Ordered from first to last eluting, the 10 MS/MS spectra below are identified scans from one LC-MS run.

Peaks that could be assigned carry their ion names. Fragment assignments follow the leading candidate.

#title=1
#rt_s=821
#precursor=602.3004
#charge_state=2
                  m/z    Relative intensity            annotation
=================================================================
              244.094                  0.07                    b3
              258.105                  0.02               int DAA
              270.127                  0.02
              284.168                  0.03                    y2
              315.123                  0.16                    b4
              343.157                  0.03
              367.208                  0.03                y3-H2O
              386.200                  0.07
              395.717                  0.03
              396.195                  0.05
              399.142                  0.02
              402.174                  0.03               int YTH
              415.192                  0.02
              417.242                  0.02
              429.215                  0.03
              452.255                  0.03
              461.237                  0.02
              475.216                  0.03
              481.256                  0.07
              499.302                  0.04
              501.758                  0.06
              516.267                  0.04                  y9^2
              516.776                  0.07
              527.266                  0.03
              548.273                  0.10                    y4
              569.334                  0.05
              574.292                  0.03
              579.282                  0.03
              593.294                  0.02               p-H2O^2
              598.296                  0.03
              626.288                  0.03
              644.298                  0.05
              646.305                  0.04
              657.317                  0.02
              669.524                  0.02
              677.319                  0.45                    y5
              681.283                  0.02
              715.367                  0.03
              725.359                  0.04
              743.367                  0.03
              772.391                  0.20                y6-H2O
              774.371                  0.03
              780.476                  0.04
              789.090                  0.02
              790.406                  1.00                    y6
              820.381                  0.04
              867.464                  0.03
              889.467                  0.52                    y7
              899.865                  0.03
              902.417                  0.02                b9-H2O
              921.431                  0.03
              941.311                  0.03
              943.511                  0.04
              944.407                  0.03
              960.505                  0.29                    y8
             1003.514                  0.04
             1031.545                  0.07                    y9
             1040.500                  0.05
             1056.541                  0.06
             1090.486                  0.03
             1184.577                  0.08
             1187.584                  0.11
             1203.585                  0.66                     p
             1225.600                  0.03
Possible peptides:
- GDAAVLEYTHK (99%)
Formula: C53H82N14O18
Error: -5.7 ppm
Share of listed intensity explained: 68%

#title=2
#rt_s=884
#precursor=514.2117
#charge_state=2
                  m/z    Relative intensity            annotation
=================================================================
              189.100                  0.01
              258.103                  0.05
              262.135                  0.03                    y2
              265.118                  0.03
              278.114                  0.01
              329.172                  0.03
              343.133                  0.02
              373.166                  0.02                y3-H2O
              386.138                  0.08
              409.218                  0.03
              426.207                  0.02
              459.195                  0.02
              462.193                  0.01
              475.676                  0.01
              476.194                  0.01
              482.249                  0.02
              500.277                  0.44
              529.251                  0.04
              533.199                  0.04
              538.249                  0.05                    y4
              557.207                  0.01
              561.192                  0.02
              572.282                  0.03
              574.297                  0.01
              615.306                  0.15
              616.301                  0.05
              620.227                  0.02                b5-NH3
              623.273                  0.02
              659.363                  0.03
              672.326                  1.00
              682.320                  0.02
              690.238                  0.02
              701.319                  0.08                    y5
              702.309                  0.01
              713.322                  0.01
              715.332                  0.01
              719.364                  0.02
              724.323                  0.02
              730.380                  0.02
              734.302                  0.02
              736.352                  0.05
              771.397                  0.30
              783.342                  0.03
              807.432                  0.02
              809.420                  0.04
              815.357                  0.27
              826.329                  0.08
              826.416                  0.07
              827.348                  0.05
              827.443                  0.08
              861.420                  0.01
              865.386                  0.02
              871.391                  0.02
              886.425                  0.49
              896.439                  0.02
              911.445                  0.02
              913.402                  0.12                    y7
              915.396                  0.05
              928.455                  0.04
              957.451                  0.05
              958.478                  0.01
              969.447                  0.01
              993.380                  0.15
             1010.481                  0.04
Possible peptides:
- NPDYFEDK (90%)
Formula: C46H62N10O17
Error: -20.0 ppm
Share of listed intensity explained: 7%

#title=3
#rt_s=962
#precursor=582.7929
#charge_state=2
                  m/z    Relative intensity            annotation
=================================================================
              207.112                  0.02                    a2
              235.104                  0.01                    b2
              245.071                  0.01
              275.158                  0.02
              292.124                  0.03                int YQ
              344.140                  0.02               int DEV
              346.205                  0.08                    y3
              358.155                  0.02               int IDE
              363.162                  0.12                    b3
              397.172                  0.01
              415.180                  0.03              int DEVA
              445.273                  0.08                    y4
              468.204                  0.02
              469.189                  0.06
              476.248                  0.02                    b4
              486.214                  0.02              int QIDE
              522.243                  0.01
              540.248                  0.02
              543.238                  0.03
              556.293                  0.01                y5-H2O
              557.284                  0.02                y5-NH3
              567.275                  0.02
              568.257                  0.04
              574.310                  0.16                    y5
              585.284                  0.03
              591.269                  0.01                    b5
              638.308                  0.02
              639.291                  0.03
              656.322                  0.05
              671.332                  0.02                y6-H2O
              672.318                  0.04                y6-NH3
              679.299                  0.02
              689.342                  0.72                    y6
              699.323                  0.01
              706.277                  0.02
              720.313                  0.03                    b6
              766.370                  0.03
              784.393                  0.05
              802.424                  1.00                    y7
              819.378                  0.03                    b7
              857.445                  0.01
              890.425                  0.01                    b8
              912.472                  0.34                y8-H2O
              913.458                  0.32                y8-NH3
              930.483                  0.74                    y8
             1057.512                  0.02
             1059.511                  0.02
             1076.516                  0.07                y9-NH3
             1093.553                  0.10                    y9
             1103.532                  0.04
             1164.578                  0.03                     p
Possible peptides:
- AYQIDEVAQK (99%)
Formula: C51H81N13O18
Error: -9.4 ppm
Share of listed intensity explained: 87%

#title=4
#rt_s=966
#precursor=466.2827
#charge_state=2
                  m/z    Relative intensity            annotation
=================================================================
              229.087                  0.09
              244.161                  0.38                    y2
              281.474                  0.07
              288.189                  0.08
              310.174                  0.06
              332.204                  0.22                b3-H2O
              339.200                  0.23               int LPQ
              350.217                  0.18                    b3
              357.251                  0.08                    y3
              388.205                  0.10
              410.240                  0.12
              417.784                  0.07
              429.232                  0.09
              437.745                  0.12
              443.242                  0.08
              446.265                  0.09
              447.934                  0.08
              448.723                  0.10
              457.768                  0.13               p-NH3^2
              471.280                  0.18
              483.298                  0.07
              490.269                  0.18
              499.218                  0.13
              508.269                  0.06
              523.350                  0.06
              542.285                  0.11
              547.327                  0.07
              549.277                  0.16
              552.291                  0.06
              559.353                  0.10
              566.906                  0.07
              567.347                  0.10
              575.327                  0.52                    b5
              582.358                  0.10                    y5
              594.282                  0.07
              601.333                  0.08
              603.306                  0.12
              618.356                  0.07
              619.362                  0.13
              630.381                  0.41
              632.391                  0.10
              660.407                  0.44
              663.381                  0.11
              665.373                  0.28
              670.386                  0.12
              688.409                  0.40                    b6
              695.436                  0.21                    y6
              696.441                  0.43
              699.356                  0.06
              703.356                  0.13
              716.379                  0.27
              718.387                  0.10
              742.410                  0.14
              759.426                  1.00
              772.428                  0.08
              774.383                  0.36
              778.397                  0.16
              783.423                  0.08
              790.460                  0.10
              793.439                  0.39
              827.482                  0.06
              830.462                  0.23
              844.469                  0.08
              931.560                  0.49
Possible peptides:
- HVLPQLPK (95%)
Formula: C44H74N12O10
Error: -15.3 ppm
Share of listed intensity explained: 22%

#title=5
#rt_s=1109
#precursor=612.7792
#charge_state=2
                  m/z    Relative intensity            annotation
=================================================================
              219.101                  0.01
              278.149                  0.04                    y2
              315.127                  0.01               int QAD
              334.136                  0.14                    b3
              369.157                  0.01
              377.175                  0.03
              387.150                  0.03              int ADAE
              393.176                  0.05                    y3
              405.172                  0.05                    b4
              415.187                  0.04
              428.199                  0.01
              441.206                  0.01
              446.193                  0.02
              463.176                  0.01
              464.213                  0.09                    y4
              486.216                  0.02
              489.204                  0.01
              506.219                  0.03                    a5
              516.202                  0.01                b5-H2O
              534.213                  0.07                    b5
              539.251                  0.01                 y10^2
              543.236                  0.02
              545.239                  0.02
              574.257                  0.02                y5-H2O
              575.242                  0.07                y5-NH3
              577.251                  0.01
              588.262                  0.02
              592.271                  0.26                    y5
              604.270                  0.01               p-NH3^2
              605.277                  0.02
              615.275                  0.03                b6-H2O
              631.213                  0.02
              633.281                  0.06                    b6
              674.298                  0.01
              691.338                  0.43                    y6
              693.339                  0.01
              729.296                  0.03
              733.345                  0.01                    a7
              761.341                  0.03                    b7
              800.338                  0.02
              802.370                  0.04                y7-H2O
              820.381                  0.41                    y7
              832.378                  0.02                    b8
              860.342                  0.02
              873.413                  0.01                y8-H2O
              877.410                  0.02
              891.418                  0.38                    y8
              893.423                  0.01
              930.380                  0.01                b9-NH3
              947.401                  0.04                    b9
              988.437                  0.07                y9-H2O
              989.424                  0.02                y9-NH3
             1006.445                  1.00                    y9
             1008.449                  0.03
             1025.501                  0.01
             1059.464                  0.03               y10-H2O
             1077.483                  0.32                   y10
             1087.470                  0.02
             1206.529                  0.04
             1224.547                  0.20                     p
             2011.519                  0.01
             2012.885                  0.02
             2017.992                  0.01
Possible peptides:
- FADAEVQADMK (99%)
Formula: C52H81N13O19S
Error: -4.4 ppm
Share of listed intensity explained: 88%

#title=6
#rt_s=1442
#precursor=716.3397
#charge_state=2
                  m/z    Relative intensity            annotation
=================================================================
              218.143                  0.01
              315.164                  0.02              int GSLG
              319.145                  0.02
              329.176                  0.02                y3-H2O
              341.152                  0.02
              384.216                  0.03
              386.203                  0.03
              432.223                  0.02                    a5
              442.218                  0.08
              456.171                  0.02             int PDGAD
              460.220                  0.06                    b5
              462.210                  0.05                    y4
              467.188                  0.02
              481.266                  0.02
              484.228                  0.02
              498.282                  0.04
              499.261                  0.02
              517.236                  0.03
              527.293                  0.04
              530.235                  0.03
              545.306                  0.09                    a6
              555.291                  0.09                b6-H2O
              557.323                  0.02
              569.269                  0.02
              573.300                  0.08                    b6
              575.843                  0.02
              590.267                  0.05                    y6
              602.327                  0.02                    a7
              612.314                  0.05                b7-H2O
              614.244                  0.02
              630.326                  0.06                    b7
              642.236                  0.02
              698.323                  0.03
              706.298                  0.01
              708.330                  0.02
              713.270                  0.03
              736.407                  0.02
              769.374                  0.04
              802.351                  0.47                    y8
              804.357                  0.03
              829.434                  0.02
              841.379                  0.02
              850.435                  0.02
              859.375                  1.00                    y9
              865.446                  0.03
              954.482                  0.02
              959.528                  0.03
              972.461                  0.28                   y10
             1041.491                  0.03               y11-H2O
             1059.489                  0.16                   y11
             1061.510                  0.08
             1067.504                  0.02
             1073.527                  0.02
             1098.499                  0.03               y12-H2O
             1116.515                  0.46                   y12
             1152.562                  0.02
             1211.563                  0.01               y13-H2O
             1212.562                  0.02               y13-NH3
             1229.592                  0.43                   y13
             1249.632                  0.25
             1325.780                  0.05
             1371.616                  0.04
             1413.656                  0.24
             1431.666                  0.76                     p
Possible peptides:
- AMLGSLGPDGADEAK (99%)
Formula: C59H98N16O23S
Error: -4.4 ppm
Share of listed intensity explained: 74%

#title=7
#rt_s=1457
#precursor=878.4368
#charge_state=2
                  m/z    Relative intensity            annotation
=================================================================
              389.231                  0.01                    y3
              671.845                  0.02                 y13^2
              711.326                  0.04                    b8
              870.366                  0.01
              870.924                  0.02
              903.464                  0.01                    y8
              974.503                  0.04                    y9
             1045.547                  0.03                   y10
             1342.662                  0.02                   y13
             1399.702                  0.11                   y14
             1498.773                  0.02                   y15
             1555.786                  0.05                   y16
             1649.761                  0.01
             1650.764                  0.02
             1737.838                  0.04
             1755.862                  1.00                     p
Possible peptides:
- EAGVGPEAAANTEAVIEK (90%)
Formula: C74H122N20O29
Error: -5.5 ppm
Share of listed intensity explained: 93%

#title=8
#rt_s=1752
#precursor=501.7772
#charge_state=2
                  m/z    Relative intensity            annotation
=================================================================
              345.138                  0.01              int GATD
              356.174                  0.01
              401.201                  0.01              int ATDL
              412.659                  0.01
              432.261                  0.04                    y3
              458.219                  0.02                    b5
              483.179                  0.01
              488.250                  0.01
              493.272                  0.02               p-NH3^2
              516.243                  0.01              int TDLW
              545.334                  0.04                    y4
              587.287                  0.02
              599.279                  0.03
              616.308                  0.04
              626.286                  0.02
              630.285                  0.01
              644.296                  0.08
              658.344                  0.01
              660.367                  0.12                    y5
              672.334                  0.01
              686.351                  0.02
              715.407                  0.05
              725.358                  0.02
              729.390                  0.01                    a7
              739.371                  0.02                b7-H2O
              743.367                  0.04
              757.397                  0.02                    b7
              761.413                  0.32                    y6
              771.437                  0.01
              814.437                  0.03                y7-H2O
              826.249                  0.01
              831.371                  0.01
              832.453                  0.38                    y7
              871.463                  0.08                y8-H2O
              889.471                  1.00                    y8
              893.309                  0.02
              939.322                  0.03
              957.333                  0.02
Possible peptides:
- LGATDLWVK (99%)
Formula: C47H75N11O13
Error: -14.7 ppm
Share of listed intensity explained: 81%

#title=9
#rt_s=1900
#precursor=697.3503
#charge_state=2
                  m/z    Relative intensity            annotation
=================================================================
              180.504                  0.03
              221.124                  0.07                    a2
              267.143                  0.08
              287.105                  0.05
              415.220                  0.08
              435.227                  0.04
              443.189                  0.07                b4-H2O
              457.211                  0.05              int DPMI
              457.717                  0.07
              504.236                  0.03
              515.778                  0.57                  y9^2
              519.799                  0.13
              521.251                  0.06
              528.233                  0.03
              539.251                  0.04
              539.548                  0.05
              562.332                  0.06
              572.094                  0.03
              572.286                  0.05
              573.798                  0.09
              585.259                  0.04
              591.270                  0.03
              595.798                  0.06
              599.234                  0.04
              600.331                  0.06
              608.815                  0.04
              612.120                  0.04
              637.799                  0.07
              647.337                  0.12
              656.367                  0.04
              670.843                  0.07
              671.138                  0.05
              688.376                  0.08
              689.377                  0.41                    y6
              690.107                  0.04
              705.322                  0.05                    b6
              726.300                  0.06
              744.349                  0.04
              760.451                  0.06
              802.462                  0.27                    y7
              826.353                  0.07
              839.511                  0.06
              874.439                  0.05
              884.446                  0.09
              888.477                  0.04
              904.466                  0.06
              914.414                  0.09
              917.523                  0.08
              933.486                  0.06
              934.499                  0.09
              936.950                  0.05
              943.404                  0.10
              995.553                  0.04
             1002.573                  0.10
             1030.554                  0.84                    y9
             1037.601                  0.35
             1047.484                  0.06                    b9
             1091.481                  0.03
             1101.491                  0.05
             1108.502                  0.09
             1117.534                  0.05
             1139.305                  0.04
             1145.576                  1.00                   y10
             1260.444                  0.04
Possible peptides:
- TFDPMIQDVVTK (90%)
Formula: C62H100N14O20S
Error: -7.1 ppm
Share of listed intensity explained: 49%

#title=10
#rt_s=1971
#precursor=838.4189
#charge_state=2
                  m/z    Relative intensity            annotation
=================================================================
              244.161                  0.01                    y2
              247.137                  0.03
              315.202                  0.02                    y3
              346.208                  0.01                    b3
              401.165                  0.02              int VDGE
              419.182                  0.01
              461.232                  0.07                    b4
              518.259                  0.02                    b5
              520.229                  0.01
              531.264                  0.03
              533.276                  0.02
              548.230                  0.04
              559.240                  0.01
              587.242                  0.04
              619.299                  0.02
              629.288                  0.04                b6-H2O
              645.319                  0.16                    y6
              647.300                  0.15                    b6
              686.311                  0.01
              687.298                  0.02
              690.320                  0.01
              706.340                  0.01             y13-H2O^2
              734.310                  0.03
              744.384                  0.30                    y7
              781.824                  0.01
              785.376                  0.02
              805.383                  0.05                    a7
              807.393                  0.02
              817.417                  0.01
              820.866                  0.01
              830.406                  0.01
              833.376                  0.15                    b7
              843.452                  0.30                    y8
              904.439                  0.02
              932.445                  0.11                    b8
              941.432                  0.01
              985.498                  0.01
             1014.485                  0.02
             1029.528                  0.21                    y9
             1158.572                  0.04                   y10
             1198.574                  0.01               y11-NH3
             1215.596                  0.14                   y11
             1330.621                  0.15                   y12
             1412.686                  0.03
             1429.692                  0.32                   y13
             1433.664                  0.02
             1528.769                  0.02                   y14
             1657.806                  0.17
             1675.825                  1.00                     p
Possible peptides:
- FVVDGEWVVNDTAPK (99%)
Formula: C77H114N18O24
Error: -1.2 ppm
Share of listed intensity explained: 83%

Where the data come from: Derived from Periconia digitata. The sample: strain: Y3 (CNCM I-4278); material: mycelium. The digest was prepared with trypsin. Mass spectrometer used: timsTOF Pro.